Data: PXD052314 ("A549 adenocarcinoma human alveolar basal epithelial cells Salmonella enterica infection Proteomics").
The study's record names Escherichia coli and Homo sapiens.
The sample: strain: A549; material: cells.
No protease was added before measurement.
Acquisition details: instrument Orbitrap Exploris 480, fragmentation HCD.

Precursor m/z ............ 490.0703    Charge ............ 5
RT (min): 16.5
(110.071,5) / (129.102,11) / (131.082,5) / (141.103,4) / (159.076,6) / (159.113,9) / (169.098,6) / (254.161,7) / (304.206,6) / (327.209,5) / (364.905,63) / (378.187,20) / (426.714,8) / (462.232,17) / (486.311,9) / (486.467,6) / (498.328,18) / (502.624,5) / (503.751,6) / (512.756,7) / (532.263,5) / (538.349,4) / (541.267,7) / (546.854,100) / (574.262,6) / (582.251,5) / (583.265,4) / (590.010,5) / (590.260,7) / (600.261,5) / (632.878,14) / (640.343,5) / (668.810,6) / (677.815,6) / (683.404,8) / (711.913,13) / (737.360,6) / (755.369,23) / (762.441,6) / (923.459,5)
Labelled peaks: y8^2+ at 498.328, y9^2+ at 546.854, y9^3+ at 364.905, y11^2+ at 632.878, y12^2+ at 683.404, y13^2+ at 711.913, y14^2+ at 762.441, b2 at 254.161, b5 at 640.343, b6 at 755.369, b6^2+ at 378.187, b7^2+ at 426.714, b8 at 923.459, b8^2+ at 462.232, b9^2+ at 512.756, b10^2+ at 541.267, b13^2+ at 677.815, b6-18 at 737.360, b9-18^2+ at 503.751, b10-18^2+ at 532.263, b13-18^2+ at 668.810, precursor-18^5+ at 486.467, int. TG-28 at 131.082, int. PA-28 at 141.103, int. TG at 159.076, int. PA at 169.098
First choice: RPKEEDPATGTGDPPRKKPTRL
Match probability: 0.99
Molecular formula: C104H176N34O34 | Precursor mass error: +2.6 ppm | Backbone bonds with an ion: 10 of 21 | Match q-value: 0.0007 | Source protein: Ubiquitin carboxyl-terminal hydrolase 5 (USP5, P45974) | Location: 78-99 | Organism: Homo sapiens | Precursor neutral mass: 2445.315 Da | Stretches of unproven order: R1-P2, K3-E5, G12-D13, P15-L22